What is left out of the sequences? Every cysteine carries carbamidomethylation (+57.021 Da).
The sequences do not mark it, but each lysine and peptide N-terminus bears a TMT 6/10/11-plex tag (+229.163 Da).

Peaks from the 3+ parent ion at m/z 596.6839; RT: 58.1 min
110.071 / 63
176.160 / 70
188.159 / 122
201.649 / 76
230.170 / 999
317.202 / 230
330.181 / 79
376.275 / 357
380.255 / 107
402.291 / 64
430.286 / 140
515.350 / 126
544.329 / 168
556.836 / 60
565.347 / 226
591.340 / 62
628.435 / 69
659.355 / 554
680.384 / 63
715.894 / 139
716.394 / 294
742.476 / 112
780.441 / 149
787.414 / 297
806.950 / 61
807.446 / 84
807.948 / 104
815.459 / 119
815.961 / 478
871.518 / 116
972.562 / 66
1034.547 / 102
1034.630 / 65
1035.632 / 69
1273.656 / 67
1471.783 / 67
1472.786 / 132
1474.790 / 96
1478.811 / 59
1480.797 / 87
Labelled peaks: 376.275 y(1)+; 380.255 y(4)++; 565.347 y(7)++; 317.202 b(1)+; 430.286 b(2)+; 544.329 b(3)+; 659.355 b(4)+; 787.414 b(5)+; 515.350 y(2)-NH3+; 628.435 y(3)-NH3+; 742.476 y(4)-NH3+; 871.518 y(5)-NH3+; 556.836 y(7)-NH3++; 402.291 a(2)+; 230.170 whole tag
Peptide candidates:
  SINDQLENLRK	secure, 99%
Monoisotopic mass: 1787.0307 Da
Precursor error: -0.5 ppm
Intensity explained: 57%
Cleavages seen: 7 of 10
Termini: one end was not made by the enzyme

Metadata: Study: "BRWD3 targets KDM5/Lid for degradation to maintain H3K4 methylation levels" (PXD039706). The sample is from Drosophila melanogaster. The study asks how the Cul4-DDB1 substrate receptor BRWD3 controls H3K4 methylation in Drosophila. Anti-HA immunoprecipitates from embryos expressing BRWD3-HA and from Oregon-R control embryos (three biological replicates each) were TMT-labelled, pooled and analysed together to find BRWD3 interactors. Sample details: material: embryos; time: 18-24 h after egg laying; extract: anti-HA immunoprecipitation; mixed conditions: BRWD3-HA IP and Oregon-R control IP, 3 replicates each. For digestion, trypsin was used. Tandem mass spectra were obtained on Orbitrap Fusion by means of HCD fragmentation.